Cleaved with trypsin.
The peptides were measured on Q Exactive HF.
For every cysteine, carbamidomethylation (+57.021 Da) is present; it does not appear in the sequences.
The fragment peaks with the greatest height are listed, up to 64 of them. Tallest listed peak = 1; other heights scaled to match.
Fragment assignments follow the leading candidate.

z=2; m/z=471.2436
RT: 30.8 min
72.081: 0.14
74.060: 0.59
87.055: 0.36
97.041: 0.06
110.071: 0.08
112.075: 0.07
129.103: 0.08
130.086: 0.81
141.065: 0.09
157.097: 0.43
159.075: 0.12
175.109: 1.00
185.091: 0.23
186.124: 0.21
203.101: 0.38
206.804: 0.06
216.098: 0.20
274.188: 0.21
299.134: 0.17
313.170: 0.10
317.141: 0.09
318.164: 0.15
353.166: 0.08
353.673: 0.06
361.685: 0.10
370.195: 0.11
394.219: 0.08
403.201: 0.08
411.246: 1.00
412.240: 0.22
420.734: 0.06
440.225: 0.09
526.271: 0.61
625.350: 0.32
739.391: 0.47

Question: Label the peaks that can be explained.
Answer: 72.081: imm V; 74.060: a(1); 87.055: imm N; 110.071: imm H; 175.109: a(2); 185.091: b(2)-H2O; 203.101: b(2); 216.098: internal-TN; 274.188: y(2); 299.134: b(3)-H2O; 313.170: y(5)^2+; 317.141: b(3); 361.685: y(6)-NH3^2+; 370.195: y(6)^2+; 394.219: y(3)-NH3; 411.246: y(3); 526.271: y(4); 625.350: y(5); 739.391: y(6)

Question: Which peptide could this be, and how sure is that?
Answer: TTNVDHVR
Confidence: 0.99

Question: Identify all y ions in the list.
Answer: y2, y3, y4, y5 and y6.

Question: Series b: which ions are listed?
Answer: b2 and b3.

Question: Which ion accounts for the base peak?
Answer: The peak at m/z 175.109 is assigned to a(2), which represents the first 2 residues (TT), charge 1+, minus CO.

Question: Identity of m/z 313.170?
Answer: Peak m/z 313.170 -> y(5)^2+: the last 5 residues (VDHVR), charge 2+.